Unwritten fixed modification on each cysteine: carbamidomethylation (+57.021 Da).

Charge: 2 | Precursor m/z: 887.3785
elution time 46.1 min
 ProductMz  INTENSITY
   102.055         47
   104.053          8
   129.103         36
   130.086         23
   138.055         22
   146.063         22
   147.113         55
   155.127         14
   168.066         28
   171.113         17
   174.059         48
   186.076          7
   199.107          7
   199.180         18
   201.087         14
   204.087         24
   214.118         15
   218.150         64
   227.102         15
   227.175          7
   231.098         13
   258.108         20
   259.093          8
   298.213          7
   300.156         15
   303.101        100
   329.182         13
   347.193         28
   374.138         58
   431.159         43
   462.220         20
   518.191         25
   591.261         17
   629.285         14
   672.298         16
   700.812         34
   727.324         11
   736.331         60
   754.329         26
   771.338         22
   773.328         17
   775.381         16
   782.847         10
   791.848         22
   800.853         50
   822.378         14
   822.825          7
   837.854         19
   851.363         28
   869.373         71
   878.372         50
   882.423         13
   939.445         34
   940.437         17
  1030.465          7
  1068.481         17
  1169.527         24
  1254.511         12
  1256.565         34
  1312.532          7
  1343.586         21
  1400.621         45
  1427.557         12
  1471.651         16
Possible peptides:
1. (+42.01)-MEAGSSTEGKYEDEAK (99%)
Modifications: acetylation on the N-terminus; Chemical formula: C72H112N18O32S; Theoretical neutral mass: 1772.7411 Da; Error: +0.8 ppm; Share of listed intensity explained: 71%; Protein match: Solute carrier family 23 member 2 (SLC23A2, Q9UGH3); Location: 13-28; Precursor neutral mass: 1772.742 Da
Labelled peaks: imm(E) at 102.06; imm(M) at 104.05; y1-H2O at 129.10; y1-NH3 at 130.09; a1 at 146.06; y1 at 147.11; b1 at 174.06; EA internal at 201.09; y2 at 218.15; TE internal at 231.10; EAG internal at 258.11; b2 at 303.10; y3-H2O at 329.18; y3 at 347.19; b3 at 374.14; b4 at 431.16; y4 at 462.22; b5 at 518.19; y5 at 591.26; y12++ at 672.30; y13++ at 700.81; y14-H2O++ at 727.32; y14++ at 736.33; y6 at 754.33; y15-H2O++ at 791.85; y15++ at 800.85; p-H2O++ at 878.37; y7 at 882.42; y8 at 939.45; y9 at 1068.48; y10 at 1169.53; y11 at 1256.57; b12 at 1312.53; y12 at 1343.59; y13 at 1400.62; b13 at 1427.56; y14 at 1471.65

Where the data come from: Sample origin: Homo sapiens. Experimental condition: material: cells; strain: 143B.TK- and its rho0 derivative (mixed); method: SILAC labelling, Q Exactive; silac mix: rho0 cells versus parental 143B.TK- cells. Frag. method: HCD.